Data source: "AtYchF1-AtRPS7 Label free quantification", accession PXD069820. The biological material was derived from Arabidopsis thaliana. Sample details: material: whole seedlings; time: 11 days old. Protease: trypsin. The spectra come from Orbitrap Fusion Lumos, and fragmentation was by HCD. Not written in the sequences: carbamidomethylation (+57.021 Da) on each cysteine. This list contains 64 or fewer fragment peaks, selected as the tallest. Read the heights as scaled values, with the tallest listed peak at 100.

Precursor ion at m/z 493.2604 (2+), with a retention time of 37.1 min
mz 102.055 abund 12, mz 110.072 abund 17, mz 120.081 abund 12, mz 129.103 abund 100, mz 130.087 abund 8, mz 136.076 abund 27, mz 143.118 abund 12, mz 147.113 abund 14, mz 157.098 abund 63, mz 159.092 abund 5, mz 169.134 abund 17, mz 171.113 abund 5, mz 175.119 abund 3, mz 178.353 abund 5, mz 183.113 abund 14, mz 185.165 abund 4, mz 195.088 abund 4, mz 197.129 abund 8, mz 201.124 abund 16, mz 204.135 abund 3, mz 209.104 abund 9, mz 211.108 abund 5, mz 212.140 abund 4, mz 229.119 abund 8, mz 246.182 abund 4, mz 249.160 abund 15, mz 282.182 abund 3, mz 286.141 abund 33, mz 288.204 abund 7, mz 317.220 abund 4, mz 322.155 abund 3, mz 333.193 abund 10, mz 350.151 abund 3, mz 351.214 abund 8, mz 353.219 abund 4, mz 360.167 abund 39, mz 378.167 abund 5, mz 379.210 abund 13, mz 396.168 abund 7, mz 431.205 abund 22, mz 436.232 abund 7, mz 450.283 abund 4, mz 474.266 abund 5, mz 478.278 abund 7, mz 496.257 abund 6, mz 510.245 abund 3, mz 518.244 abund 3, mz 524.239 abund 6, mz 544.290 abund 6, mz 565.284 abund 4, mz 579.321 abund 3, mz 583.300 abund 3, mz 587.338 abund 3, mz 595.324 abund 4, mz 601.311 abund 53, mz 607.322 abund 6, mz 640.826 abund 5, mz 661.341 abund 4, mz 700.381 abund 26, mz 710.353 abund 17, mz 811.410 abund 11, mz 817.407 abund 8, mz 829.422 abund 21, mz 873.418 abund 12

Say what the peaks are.
y3+ (360.167); y4+ (431.205); y5+ (544.290); y6+ (601.311); y7+ (700.381); y8+ (829.422); b2+ (157.098); b3+ (286.141); y8-H2O+ (811.410); a2+ (129.103); int(GL-CO) (143.118); int(GL) (171.113); int(HG) (195.088); int(VE-CO) (201.124); int(AH) (209.104); int(VE-H2O) (211.108); int(VE) (229.119); int(GLAH) (379.210); imm(E) (102.055); imm(H) (110.072); imm(F) (120.081)

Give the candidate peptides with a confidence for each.
GVEVGLAHGF
How sure: very strong, 99%

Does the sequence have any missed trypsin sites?
No missed sites.

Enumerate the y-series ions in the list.
y3, y4, y5, y6, y7 and y8.

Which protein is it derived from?
Photosystem I reaction center subunit XI, chloroplastic (PSAL, Q9SUI4), residues 104 to 113.